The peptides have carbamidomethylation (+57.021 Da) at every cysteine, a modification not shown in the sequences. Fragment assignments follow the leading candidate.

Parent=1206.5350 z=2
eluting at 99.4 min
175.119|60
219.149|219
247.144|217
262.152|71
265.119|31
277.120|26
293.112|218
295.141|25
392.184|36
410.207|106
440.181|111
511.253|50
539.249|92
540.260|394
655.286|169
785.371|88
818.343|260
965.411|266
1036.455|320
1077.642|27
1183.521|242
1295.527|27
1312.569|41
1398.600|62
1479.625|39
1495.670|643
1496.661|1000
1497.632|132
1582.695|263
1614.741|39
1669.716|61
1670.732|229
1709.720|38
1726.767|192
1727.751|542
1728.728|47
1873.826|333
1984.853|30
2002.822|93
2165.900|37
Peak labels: y_1 = 175.12, a_2 = 219.15, b_2 = 247.14, y_2 = 262.15, internal-YE-CO = 265.12, internal-EF = 277.12, internal-YE = 293.11, internal-VYE = 392.18, b_3 = 410.21, internal-YEF = 440.18, a_4 = 511.25, b_4 = 539.25, y_4 = 540.26, y_5 = 655.29, y_6 = 818.34, y_7 = 965.41, y_8 = 1036.46, y_9 = 1183.52, y_11 = 1398.60, y_12 = 1495.67, y_12 13C = 1496.66, y_13 = 1582.70, y_14 = 1669.72, y_15-NH3 = 1709.72, y_15 = 1726.77, y_16 = 1873.83, y_17-H2O = 1984.85, b_17-NH3 = 2002.82, y_18 = 2165.90
Best candidate: FVYEFGSSPSQFAFYDFMSR (very high)
Precursor mass error: -0.6 ppm
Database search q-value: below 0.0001
Protein: NAD-specific glutamate dehydrogenase (SMACR_01896, A0A8S8ZTD9)
Residues: 1065-1084
Organism: Sordaria macrospora
Order taken from the database: F1-V2, S10-Q11, F17-M18

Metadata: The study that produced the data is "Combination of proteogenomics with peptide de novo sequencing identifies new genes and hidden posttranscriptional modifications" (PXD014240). Sample: Sordaria macrospora. Recorded for this sample: strain: R19027 (wild type); genotype: wild type; genome: PRJNA391581; material: mycelium; time: 7 days; medium: BMM liquid medium; method: trypsin digestion, pH 8. For digestion, trypsin was used.